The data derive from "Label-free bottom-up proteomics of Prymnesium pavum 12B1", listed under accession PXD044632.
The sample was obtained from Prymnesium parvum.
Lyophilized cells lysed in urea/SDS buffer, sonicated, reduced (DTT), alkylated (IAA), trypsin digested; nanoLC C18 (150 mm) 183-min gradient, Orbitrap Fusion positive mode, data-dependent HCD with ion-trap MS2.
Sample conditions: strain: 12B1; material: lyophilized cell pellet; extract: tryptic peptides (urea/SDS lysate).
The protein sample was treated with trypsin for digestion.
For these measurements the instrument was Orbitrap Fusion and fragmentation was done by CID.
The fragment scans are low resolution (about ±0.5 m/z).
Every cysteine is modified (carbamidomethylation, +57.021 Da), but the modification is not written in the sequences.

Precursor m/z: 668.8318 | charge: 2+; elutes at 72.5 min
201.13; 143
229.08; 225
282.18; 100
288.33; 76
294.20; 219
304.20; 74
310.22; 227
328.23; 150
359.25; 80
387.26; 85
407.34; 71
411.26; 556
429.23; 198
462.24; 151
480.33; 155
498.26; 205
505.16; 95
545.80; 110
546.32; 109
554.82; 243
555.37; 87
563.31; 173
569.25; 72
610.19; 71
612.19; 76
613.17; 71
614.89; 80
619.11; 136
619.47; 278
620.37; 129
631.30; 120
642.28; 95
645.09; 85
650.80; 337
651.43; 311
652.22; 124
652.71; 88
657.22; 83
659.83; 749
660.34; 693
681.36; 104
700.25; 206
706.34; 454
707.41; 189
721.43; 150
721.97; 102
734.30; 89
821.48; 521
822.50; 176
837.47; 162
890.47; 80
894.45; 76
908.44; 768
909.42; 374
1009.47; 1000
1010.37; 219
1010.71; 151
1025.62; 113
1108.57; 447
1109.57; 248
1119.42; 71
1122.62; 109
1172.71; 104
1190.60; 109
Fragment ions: a2+ = 201.13, b2+ = 229.08, y2+ = 294.20, b3-H2O+ = 310.22, b3+ = 328.23, y3+ = 407.34, b4-H2O+ or y7++ = 411.26, b4+ = 429.23, b5-H2O+ = 498.26, y10++ = 554.82, y5+ = 619.47, y5+ M+1 = 620.37, b6+ = 631.30, parent-H2O++ = 659.83, b7-H2O+ = 700.25, y6+ = 706.34, y6+ M+1 = 707.41, y7+ = 821.48, y7+ M+1 = 822.50, y8-H2O+ = 890.47, y8+ = 908.44, y8+ M+1 = 909.42, y9+ = 1009.47, y9+ M+1 = 1010.37, y10+ = 1108.57, y10+ M+1 = 1109.57, b11+ = 1190.60
Peptide: EVVTSDSPDLFK (confident, 99%)
Modified residues: none | Precursor mass error: -5.1 ppm | Share of listed intensity explained: 63% | Backbone bonds with an ion: 9 of 11 | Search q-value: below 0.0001 | Protein: ACT domain-containing protein (AB1Y20_013696, A0AB34IJE6) | Protein positions: 444-455 | Taxon: Prymnesium parvum | Neutral mass: 1335.649 Da